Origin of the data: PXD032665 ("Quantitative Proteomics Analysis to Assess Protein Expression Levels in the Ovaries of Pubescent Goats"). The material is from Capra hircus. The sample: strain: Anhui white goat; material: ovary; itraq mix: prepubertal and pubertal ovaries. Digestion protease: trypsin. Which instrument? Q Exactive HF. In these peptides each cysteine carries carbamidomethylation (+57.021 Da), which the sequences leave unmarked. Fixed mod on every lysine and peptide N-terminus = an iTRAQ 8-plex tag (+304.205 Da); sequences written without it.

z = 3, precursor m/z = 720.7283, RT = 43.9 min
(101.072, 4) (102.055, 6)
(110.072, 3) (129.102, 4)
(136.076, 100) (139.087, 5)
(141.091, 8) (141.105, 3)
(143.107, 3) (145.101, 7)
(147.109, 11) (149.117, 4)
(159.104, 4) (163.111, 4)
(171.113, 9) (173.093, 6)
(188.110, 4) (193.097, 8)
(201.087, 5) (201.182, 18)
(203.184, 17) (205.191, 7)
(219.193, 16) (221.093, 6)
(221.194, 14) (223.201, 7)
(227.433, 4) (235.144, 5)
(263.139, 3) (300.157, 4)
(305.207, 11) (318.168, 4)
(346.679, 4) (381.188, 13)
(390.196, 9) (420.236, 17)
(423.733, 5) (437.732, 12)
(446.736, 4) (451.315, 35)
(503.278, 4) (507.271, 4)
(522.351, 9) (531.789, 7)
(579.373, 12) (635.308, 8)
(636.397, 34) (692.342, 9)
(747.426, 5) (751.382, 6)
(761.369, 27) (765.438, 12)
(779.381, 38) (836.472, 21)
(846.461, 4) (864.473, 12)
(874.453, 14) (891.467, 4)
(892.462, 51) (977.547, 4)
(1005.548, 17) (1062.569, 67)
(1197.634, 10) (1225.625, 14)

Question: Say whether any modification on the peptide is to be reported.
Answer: None to report.

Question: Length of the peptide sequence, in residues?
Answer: 16 residues long.

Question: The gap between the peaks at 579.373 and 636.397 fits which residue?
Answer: The gap equals 57.024 and corresponds to glycine (G), which has a residue mass of 57.021.

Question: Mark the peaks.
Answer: 136.076 imm Y, 1062.569 b8+, 892.462 b6+, 779.381 b5+, 451.315 y1+, 636.397 y4+, 761.369 b5-H2O+, 836.472 y6+, 420.236 b1+, 1005.548 b7+, 1225.625 b9+, 874.453 b6-H2O+, 579.373 y3+, 765.438 y5+, 864.473 a6+, 1197.634 a9+, 692.342 b4+, 522.351 y2+, 171.113 int. LG, 193.097 int. GY-CO, 221.093 int. GY, 173.093 int. AE-CO, 751.382 a5+, 102.055 imm E, 235.144 int. YV-CO, 747.426 y5-H2O+, 201.087 int. AE, 507.271 b2+, 101.072 imm Q, 977.547 a7+, 263.139 int. YV

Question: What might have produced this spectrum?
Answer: DSQGSLLGYVAEGGAK 0.99

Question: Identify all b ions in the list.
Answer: b1, b2, b4, b5, b6, b7, b8 and b9.

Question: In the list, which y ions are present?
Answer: y1, y2, y3, y4, y5 and y6.